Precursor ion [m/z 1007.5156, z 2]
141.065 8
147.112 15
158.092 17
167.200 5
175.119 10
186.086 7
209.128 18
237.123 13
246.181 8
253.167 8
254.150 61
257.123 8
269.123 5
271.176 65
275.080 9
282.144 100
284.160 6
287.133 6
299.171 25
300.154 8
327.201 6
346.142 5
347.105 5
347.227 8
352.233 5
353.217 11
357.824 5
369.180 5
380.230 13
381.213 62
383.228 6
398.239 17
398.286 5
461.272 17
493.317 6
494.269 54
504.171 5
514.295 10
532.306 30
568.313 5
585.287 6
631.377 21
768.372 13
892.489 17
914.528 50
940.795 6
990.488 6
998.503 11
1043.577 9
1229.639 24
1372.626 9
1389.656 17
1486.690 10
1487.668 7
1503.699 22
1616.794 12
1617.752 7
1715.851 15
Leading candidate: unidentified

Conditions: Sample origin: Escherichia coli. Cleaved with trypsin. Instrument: Q Exactive; fragmentation: HCD.